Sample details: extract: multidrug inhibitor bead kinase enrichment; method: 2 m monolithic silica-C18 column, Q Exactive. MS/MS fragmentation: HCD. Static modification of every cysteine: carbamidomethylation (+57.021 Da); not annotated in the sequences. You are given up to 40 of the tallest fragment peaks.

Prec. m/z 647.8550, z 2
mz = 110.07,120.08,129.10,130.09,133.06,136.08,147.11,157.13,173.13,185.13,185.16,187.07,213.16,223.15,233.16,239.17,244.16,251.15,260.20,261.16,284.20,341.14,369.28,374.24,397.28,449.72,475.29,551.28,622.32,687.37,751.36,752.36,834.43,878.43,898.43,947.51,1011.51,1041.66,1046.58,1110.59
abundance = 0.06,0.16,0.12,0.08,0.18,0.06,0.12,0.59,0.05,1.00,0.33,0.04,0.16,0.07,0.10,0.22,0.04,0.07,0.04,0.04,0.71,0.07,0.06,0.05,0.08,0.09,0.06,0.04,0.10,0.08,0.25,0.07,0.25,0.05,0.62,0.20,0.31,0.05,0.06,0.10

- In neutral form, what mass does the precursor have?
  Neutral mass = 2 × (m/z − 1.00728) = 1293.695 Da.

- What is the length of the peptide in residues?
  A total of 11 residues.

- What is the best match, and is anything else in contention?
  ALVIFEM[Oxidation]TNLK
Assignment confidence: 99%
Lower-ranked matches: none

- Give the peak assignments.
  imm(F) 120.08, y1-H2O 129.10, y1-NH3 130.09, y1 147.11, a2 157.13, b2 185.13, int LV-CO 185.16, int LV 213.16, int IF-CO 233.16, y2 260.20, int IF 261.16, b3 284.20, a4 369.28, y3 374.24, b4 397.28, y7 2+ 449.72, y4 475.29, y5 622.32, y6-CH4SO 687.37, y6 751.36, y7-CH4SO 834.43, y7 898.43, y8-CH4SO 947.51, y8 1011.51, y9-CH4SO 1046.58, y9 1110.59

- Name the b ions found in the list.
  b2, b3 and b4.

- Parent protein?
  Insulin-like growth factor 1 receptor (IGF1R, P08069), residues 116 to 126.